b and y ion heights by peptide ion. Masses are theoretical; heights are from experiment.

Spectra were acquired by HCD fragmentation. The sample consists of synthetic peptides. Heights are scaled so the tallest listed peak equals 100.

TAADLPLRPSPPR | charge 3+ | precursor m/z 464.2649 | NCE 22
173.092 = 21 <b2>
244.129 = 3 <b3>
359.156 = 2 <b4>
460.277 = 17 <y8++>
472.240 = 1 <b5>
516.819 = 17 <y9++>
574.333 = 20 <y10++>
609.851 = 100 <y11++>
645.370 = 12 <y12++>

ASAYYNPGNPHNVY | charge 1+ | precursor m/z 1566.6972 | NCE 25
532.251 = 3 <y4>
629.304 = 69 <y5>
670.283 = 5 <b6>
743.347 = 5 <y6>
800.369 = 4 <y7>
897.421 = 100 <y8>
938.400 = 20 <b9>
1011.464 = 24 <y9>
1172.512 = 20 <b11>
1174.528 = 10 <y10>
1286.555 = 23 <b12>
1337.591 = 3 <y11>
1385.623 = 67 <b13>
1408.628 = 4 <y12>

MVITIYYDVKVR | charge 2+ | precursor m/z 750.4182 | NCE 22
175.119 = 7 <y1>
231.116 = 38 <b2>
274.187 = 5 <y2>
344.200 = 17 <b3>
402.282 = 6 <y3>
445.248 = 29 <b4>
501.351 = 14 <y4>
528.298 = 3 <y8++>
558.332 = 11 <b5>
578.822 = 32 <y9++>
616.378 = 11 <y5>
635.364 = 85 <y10++>
684.898 = 9 <y11++>
721.395 = 7 <b6>
779.441 = 35 <y6>
942.504 = 100 <y7>
999.486 = 4 <b8>
1055.588 = 31 <y8>
1098.554 = 2 <b9>
1156.636 = 45 <y9>
1226.649 = 3 <b10>
1269.720 = 21 <y10>
1325.717 = 5 <b11>

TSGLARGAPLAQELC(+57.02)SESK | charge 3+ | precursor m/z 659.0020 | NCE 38
147.113 = 15 <y1>
189.087 = 27 <b2>
234.145 = 70 <y2>
246.108 = 5 <b3>
357.698 = 11 <b8++>
359.193 = 2 <b4>
363.187 = 14 <y3>
406.225 = 23 <b9++>
450.219 = 60 <y4>
462.767 = 7 <b10++>
586.331 = 11 <b6>
610.250 = 83 <y5>
626.836 = 2 <b13++>
643.352 = 9 <b7>
714.389 = 100 <b8>
723.334 = 67 <y6>
808.907 = 3 <y15++>
811.442 = 6 <b9>
852.377 = 47 <y7>
893.959 = 11 <y17++>
924.526 = 58 <b10>
937.475 = 3 <y18++>
980.435 = 20 <y8>
995.563 = 51 <b11>
1051.472 = 19 <y9>
1123.622 = 8 <b12>
1164.557 = 3 <y10>
1252.664 = 5 <b13>
1261.609 = 2 <y11>

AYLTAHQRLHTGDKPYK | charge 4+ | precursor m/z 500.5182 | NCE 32
147.113 = 12 <y1>
235.108 = 23 <b2>
268.166 = 3 <y4++>
310.176 = 3 <y2>
348.192 = 2 <b3>
404.714 = 2 <y7++>
407.229 = 13 <y3>
448.246 = 1 <y11+++>
473.243 = 4 <y8++>
493.932 = 21 <y12+++>
517.611 = 19 <y13+++>
529.785 = 3 <y9++>
535.324 = 12 <y4>
551.294 = 53 <y14+++>
588.988 = 100 <y15+++>
607.836 = 4 <y10++>
643.343 = 22 <y16+++>
671.865 = 14 <y11++>
707.372 = 6 <y6>
740.394 = 14 <y12++>
775.913 = 16 <y13++>
808.420 = 9 <y7>
826.437 = 15 <y14++>
882.979 = 1 <y15++>
945.479 = 3 <y8>

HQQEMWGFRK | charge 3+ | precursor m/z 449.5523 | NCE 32
147.113 = 11 <y1>
254.156 = 8 <y4++>
262.117 = 2 <b4++>
266.125 = 26 <b2>
303.214 = 2 <y2>
347.195 = 6 <y5++>
394.183 = 22 <b3>
412.715 = 4 <y6++>
450.282 = 12 <y3>
507.304 = 100 <y4>
523.226 = 68 <b4>
654.266 = 32 <b5>
693.383 = 70 <y5>
824.424 = 10 <y6>
953.466 = 2 <y7>

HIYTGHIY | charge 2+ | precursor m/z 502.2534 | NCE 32
182.081 = 37 <y1>
251.150 = 50 <b2>
295.165 = 13 <y2>
355.174 = 100 <b6++>
411.716 = 10 <b7++>
414.214 = 5 <b3>
432.224 = 6 <y3>
489.246 = 6 <y4>
515.261 = 4 <b4>
572.283 = 88 <b5>
590.293 = 8 <y5>
709.342 = 54 <b6>
753.357 = 29 <y6>
866.441 = 7 <y7>

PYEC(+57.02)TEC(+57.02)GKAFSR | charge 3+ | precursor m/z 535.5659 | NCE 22
175.119 = 2 <y1>
261.123 = 22 <b2>
304.679 = 1 <y5++>
333.190 = 3 <y6++>
390.166 = 8 <b3>
409.219 = 3 <y3>
413.205 = 11 <y7++>
477.727 = 2 <y8++>
480.257 = 11 <y4>
528.251 = 8 <y9++>
550.197 = 3 <b4>
598.739 = 2 <b10++>
608.266 = 29 <y10++>
651.244 = 2 <b5>
665.373 = 3 <y6>
672.273 = 1 <b11++>
672.787 = 100 <y11++>
754.319 = 71 <y12++>
780.287 = 3 <b6>
825.404 = 2 <y7>

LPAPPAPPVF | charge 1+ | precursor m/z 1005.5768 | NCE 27
211.144 = 1 <b2>
282.181 = 1 <b3>
362.207 = 2 <y3>
379.234 = 10 <b4>
459.260 = 84 <y4>
476.287 = 3 <b5>
547.324 = 43 <b6>
627.350 = 4 <y6>
644.377 = 6 <b7>
724.403 = 100 <y7>
795.440 = 7 <y8>
840.498 = 8 <b9>
892.493 = 4 <y9>

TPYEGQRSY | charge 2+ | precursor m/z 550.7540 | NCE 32
182.081 = 3 <y1>
199.108 = 20 <b2>
269.113 = 2 <y2>
362.171 = 10 <b3>
416.701 = 2 <b7++>
425.214 = 5 <y3>
451.704 = 6 <y7++>
460.217 = 2 <b8++>
491.214 = 11 <b4>
500.230 = 92 <y8++>
553.273 = 5 <y4>
610.294 = 73 <y5>
739.337 = 85 <y6>
902.400 = 100 <y7>
999.453 = 15 <y8>

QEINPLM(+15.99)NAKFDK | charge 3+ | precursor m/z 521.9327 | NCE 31
147.113 = 16 <y1>
258.108 = 10 <b2>
262.140 = 6 <y2>
361.695 = 2 <y6++>
371.193 = 3 <b3>
409.208 = 11 <y3>
435.213 = 7 <y7++>
485.235 = 9 <b4>
491.755 = 6 <y8++>
537.303 = 7 <y4>
540.281 = 100 <y9++>
582.288 = 4 <b5>
597.303 = 27 <y10++>
608.340 = 5 <y5>
653.845 = 6 <y11++>
695.372 = 1 <b6>
709.343 = 3 <b12++>
722.383 = 15 <y6>
869.419 = 27 <y7>
982.503 = 5 <y8>
1079.555 = 6 <y9>

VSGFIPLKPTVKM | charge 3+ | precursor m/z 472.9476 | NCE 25
150.058 = 3 <y1>
187.108 = 20 <b2>
278.153 = 7 <y2>
288.165 = 2 <y5++>
377.222 = 6 <y3>
391.198 = 2 <b4>
457.281 = 33 <y8++>
504.282 = 1 <b5>
513.823 = 9 <y9++>
575.322 = 8 <y5>
587.357 = 2 <y10++>
615.868 = 51 <y11++>
659.384 = 100 <y12++>
703.417 = 2 <y6>
913.554 = 29 <y8>
1040.614 = 2 <b10>

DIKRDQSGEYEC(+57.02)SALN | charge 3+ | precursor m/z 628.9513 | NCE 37
133.061 = 100 <y1>
229.118 = 19 <b2>
246.145 = 21 <y2>
513.314 = 2 <b4>
515.252 = 27 <b9++>
596.783 = 36 <b10++>
628.341 = 9 <b5>
661.305 = 19 <b11++>
741.320 = 6 <b12++>
756.400 = 5 <b6>
784.836 = 3 <b13++>
843.432 = 3 <b7>
900.453 = 4 <b8>
1029.496 = 18 <b9>
1192.559 = 5 <b10>
1321.602 = 5 <b11>